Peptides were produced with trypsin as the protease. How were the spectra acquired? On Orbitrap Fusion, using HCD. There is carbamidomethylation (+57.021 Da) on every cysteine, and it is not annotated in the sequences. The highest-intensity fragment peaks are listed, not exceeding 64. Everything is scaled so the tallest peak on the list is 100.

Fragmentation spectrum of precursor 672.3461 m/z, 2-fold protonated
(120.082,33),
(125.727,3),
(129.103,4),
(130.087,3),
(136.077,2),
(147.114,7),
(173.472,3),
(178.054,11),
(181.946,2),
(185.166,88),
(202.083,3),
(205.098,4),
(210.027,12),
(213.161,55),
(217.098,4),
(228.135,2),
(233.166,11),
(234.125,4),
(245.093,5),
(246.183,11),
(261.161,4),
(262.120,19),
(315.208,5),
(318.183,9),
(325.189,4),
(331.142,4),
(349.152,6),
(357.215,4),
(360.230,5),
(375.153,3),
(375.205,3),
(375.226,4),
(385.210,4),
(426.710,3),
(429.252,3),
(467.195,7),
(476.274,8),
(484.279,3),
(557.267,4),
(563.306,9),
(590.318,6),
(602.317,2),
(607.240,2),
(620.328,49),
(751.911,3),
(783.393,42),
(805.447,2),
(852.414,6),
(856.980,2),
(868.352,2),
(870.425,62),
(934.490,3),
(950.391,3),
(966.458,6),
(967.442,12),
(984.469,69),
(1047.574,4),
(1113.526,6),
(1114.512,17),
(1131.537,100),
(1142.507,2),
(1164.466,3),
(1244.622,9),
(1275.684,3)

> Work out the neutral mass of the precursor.
Evaluating 2 × (m/z − 1.00728) gives 1342.678 Da.

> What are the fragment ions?
1131.54	y10
185.17	a2
984.47	y9
870.43	y8
213.16	b2
620.33	y6
783.39	y7
120.08	F immonium
262.12	int. FN
1114.51	y10-NH3
967.44	y9-NH3
233.17	int. LF-CO
246.18	y2
563.31	y5
1244.62	y11
476.27	y4
147.11	y1
966.46	y9-H2O
852.41	y8-H2O
1113.53	y10-H2O
349.15	int. FNS
360.23	b3
261.16	int. LF
234.13	int. FN-CO
557.27	y10-H2O(2+)
129.10	y1-H2O
357.22	y3-H2O
331.14	int. FNS-H2O
375.23	y3
426.71	y8-H2O(2+)
375.21	int. LFN
202.08	int. NS
130.09	y1-NH3
375.15	int. GSTE
136.08	Y immonium
602.32	y6-H2O

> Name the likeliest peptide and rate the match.
VLFNSYGSTEVK - 99%

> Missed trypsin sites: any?
No missed cleavages.

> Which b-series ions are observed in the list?
b2 and b3.